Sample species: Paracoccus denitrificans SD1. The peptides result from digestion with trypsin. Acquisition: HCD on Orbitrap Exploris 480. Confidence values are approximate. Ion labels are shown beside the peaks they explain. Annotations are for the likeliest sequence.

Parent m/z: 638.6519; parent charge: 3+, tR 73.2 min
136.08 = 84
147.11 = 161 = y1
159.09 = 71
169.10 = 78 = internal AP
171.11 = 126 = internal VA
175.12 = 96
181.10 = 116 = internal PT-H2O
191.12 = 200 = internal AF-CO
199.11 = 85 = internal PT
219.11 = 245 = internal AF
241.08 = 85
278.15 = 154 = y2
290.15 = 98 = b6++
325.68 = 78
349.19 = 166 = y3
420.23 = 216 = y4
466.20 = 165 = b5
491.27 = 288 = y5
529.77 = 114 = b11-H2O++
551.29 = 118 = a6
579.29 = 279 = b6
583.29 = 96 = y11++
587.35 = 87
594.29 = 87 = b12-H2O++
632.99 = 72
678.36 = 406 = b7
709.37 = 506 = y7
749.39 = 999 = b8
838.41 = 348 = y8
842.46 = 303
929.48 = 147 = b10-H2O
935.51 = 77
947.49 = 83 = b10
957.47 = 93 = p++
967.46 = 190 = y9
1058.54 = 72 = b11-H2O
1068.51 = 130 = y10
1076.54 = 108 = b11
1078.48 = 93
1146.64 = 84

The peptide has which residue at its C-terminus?
The residue is lysine (K).

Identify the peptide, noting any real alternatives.
DGVGHIVAPTEEAFAAAMK, probability 99%

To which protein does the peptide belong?
CDP-glycerol:poly(Glycerophosphate) glycerophosphotransferase (Pden_5027, A1BC43), residues 787 to 805.

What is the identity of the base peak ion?
m/z 749.39 represents b8, namely the first 8 residues (DGVGHIVA), charge 1+.

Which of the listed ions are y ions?
y1, y2, y3, y4, y5, y7, y8, y9, y10 and y11.